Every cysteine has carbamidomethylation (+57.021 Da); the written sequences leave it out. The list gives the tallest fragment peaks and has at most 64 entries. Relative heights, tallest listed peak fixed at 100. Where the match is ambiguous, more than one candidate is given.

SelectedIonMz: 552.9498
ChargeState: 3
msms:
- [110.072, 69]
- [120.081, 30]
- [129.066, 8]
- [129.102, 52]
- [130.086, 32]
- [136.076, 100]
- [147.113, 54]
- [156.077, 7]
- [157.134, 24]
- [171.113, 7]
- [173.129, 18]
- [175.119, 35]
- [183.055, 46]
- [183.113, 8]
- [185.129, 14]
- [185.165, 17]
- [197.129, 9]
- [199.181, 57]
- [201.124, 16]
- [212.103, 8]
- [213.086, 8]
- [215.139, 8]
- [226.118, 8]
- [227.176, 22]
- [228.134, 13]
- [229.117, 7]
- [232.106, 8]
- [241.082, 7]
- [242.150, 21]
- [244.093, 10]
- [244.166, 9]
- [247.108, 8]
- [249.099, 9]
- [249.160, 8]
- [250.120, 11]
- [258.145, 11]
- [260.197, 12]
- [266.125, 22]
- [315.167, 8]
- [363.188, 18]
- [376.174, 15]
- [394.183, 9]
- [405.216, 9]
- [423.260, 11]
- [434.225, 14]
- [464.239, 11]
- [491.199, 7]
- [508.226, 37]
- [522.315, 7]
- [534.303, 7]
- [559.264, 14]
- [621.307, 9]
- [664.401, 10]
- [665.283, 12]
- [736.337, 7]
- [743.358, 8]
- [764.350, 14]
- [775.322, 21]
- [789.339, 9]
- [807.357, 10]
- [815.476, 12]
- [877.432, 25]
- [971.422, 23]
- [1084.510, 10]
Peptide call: HQQNIDQEIQYIK
Match probability: 0.99
Other possibilities: none
Elemental formula: C72H113N21O24 | Precursor mass error: +0.5 ppm | Intensity explained: 41% | Backbone bonds with an ion: 9 of 12 | Source protein: COP9 signalosome complex subunit 7b (LOC118268739, A0A9R0D406) | Protein positions: 216-228 | Species: Spodoptera frugiperda
Peak assignments: imm Y = 136.076, imm H = 110.072, y(1) = 147.113, y(1)-18 = 129.102, b(4) = 508.226, y(1)-17 = 130.086, b(2) = 266.125, b(3)-18 = 376.174, y(2) = 260.197, y(3) = 423.260, y(5) = 664.401, b(2)-17 = 249.099, b(5) = 621.307, internal IQY = 405.216, b(3) = 394.183, b(6) = 736.337, b(4)-17 = 491.199

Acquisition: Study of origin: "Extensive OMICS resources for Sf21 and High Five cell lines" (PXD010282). Species listed for the study: Spodoptera frugiperda and Trichoplusia ni. Recorded for this sample: strain: Sf21; material: cells; extract: tryptic peptides, high pH reversed-phase prefractionated; method: MaxQuant Andromeda peak list, HCD FTMS. Digestion protease: trypsin. Fragment peaks have been charge-reduced to 1+ wherever their charge could be determined.